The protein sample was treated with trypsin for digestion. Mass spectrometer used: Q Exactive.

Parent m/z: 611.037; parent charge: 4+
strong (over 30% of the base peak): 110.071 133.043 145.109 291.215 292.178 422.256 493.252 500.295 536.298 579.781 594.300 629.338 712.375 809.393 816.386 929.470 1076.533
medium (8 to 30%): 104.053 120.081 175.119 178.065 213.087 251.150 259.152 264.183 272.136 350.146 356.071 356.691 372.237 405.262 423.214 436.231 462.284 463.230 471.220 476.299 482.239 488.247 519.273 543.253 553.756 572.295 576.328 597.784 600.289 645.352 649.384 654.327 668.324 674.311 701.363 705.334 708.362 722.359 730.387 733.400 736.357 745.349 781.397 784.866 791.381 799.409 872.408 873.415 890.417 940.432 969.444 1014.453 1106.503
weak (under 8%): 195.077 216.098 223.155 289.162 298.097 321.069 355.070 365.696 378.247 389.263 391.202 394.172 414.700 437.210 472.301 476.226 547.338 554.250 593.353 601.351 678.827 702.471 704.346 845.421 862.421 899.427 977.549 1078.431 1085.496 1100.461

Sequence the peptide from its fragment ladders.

Precursor m/z 611.037 at 4+ works out to 2440.119 Da neutral mass.

Stepping through the y ions from the C-terminus, beginning from water plus a proton (19.018):
y1 291.215: +272.197 = K(+144.10)
y2 422.256: +131.041 = M
y3 536.298: +114.042 = N
y4 649.384: +113.086 = L/I
y6 969.444: +320.060 = tentatively C(+57.02) + C(+57.02)
y7 1106.503: +137.059 = H
Last y -> MH+ (whole peptide): 1334.62 = a gap, left open

b series, read from the N-terminus, beginning at a proton (1.007):
b1 292.178: +291.171 = F with the terminal +144.10
b2 405.262: +113.084 = L/I
b3 462.284: +57.022 = G
b4 576.328: +114.044 = N
b5 736.357: +160.029 = C(+57.02)
b6 873.415: +137.058 = H
b8 1085.496: +212.081 = a gap that could be D + P

Across the two ladders, b 1085.496 to the complement of y 1106.503: 250.13 = a gap that could be H + L/I

Sequence with mass gaps: (+144.10)-FLGNC(+57.02)H<gap 212.081><gap 250.13>H<gap 320.060>LNMK(+144.10). Mass does not tell L from I, so L stands for either.

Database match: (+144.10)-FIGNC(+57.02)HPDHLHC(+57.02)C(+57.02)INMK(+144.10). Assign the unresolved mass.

PD accounts for the 212.081 gap (calc. 212.080).
HL accounts for the 250.13 gap (calc. 250.143).
C(+57.02)C(+57.02) accounts for the 320.060 gap (calc. 320.061).
Calculated mass 2440.126 Da; observed 2440.119 Da.

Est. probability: 0.99
Ions assigned: 104.053 imm. M, 110.071 imm. H, 120.081 imm. F, 133.043 imm. C(cam), 145.109 intact tag, 264.183 a1, 291.215 y1, 292.178 b1, 350.146 internal HPD, 405.262 b2, 422.256 y2, 437.210 b6++, 462.284 b3, 463.230 internal PDHL, 519.273 y3-NH3, 536.298 y3, 543.253 b8++, 553.756 y7++, 576.328 b4, 600.289 internal PDHLH, 649.384 y4, 668.324 b10++, 678.827 y9++, 708.362 a5, 736.357 b5, 784.866 y11++, 845.421 a6, 873.415 b6, 969.444 y6, 1085.496 b8, 1106.503 y7